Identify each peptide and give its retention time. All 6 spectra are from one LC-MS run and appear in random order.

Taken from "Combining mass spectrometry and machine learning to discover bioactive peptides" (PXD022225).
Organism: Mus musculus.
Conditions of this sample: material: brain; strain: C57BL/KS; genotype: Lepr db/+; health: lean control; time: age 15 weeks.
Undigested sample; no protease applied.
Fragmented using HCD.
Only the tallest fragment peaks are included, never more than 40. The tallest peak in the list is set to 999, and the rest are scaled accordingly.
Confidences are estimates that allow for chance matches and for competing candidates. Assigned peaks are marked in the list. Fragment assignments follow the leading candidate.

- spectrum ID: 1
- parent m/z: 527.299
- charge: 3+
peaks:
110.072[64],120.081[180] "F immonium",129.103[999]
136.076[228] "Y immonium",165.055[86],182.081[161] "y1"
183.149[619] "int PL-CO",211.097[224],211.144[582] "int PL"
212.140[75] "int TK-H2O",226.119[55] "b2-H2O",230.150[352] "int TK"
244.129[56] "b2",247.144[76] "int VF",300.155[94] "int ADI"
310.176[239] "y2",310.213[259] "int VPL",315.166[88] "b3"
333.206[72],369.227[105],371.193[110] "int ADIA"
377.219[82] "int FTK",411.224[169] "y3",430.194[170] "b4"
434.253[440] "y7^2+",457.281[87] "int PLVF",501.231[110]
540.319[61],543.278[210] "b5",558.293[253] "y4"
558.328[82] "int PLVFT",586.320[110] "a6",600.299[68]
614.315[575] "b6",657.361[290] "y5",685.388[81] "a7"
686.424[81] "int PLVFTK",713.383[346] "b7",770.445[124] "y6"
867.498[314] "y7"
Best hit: DKADIAVPLVFTKY
ID confidence: near certain, 99%
Elution time: 78.0 minutes

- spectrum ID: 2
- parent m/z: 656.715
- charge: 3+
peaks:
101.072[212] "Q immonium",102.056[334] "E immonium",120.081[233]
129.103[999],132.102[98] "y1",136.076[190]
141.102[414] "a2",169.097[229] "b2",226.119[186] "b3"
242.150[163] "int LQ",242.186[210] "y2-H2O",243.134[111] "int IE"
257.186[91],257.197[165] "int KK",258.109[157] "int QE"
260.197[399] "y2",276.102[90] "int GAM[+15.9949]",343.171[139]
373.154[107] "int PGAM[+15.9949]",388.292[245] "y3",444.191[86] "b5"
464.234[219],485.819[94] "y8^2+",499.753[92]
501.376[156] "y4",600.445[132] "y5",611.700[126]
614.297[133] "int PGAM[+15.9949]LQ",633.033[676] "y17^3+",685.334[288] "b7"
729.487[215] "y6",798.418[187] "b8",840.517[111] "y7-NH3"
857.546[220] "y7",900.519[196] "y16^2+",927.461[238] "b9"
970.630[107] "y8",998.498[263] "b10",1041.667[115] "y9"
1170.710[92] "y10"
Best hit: APGAM[+15.9949]LQIEALQEVLKKL
ID confidence: near certain, 98%
Elution time: 107.3 minutes

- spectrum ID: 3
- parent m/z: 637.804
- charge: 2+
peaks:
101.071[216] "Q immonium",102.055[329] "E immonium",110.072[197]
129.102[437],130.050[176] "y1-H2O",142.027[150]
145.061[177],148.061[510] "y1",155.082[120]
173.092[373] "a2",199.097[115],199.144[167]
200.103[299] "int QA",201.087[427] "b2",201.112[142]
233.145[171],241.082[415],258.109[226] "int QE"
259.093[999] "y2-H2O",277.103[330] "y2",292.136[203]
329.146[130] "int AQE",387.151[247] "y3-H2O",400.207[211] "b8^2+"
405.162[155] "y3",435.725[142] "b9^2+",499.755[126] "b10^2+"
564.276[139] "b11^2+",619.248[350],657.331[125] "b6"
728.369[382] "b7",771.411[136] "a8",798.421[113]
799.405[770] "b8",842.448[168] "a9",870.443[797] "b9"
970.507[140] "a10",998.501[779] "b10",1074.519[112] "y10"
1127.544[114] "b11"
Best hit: AEATRQAAAQEE
ID confidence: near certain, 99%
Elution time: 8.2 minutes

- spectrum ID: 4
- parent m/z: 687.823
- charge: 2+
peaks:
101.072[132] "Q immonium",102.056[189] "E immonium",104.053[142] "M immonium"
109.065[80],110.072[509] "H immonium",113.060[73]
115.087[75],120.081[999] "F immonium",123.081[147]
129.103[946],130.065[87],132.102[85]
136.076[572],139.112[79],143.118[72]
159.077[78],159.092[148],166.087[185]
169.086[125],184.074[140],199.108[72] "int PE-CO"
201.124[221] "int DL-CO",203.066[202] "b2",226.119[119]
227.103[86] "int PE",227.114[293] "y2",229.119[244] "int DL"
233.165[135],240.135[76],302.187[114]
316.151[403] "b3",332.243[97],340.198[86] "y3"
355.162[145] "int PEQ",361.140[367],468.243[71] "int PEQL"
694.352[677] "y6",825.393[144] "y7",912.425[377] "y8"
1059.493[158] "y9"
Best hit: SDLFSMPEQLHA
ID confidence: near certain, 99%
Elution time: 76.4 minutes

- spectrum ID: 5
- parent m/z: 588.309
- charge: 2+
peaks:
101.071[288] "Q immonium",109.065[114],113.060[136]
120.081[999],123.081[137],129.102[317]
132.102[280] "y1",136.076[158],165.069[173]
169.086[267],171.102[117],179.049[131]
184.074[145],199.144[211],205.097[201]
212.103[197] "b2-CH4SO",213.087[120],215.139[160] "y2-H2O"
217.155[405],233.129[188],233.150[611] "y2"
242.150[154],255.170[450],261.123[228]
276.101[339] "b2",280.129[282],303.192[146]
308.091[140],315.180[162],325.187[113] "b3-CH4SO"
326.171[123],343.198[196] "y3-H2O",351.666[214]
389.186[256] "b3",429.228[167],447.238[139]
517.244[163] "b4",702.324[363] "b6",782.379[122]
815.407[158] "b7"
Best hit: M[+15.9949]QIQQGLQTL
ID confidence: near certain, 99%
Elution time: 52.3 minutes

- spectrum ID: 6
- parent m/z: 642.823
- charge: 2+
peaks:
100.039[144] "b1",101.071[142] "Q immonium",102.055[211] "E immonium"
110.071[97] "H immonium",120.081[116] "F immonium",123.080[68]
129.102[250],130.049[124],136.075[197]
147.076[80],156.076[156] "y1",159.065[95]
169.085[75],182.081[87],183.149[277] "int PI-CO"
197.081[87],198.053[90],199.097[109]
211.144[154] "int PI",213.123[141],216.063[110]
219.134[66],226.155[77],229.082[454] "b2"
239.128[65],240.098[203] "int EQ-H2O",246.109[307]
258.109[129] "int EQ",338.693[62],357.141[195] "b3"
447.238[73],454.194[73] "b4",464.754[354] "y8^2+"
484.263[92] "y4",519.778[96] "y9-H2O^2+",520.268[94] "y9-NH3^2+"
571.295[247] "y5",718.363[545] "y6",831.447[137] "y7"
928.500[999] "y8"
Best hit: [+42.0106]-GEQPIFSTRAH
ID confidence: near certain, 99%
Elution time: 39.1 minutes